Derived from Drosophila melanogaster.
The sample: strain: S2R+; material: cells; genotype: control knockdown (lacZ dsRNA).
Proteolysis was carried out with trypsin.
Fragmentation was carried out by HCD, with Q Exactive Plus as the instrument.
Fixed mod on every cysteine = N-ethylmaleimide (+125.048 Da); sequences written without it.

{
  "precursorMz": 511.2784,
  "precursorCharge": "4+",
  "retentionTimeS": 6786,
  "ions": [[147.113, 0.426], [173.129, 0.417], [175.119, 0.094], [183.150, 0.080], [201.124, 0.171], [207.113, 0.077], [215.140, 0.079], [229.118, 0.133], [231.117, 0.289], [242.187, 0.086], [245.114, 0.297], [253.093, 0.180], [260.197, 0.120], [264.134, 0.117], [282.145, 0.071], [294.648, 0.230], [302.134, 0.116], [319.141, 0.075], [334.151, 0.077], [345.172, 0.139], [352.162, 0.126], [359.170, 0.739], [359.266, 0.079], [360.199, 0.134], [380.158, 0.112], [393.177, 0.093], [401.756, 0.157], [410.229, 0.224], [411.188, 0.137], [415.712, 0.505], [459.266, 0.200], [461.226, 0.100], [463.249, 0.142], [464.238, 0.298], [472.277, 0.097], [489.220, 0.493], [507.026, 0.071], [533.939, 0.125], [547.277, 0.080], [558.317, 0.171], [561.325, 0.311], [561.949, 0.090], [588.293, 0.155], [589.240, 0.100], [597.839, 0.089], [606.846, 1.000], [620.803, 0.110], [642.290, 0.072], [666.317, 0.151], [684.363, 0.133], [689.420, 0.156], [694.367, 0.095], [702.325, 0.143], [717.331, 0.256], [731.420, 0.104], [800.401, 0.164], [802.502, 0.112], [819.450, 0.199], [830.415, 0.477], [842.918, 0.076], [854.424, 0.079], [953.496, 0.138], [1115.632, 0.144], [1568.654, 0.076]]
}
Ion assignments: y11^2 at 606.846 | b6^2 at 359.170 | b7^2 at 415.712 | b4 at 489.220 | b7 at 830.415 | y1 at 147.113 | y5 at 561.325 | b8^2 at 464.238 | b4^2 at 245.114 | b6 at 717.331 | b5^2 at 294.648 | b2 at 253.093 | int VE-CO at 201.124 | y10^2 at 558.317 | y7^2 at 401.756 | y6 at 689.420 | b5 at 588.293 | y10 at 1115.632 | int PPSE at 411.188 | int VE at 229.118 | b3 at 352.162 | y2 at 260.197 | int PPS-H2O at 264.134 | int SDV at 302.134 | y7 at 802.502 | b11^2 at 620.803 | a4 at 461.226 | b15^3 at 561.949 | y11-H2O^2 at 597.839 | y2-H2O at 242.187 | b10-H2O^2 at 547.277 | y3 at 359.266 | b3-H2O at 334.151 | int PPS at 282.145 | prec-NH3^4 at 507.026
Leading candidate: HDVHVELPPSELKSDVIK
Match confidence: high
Modifications: none; Precursor error: +0.0 ppm; Explained intensity: 67%; From protein: Drosophila dodeca-satellite protein 1 (Dp1, Q9U982); Organism: Drosophila melanogaster; Neutral mass: 2041.084 Da; Order taken from the database: H1-D2, P9-E11, S14-D15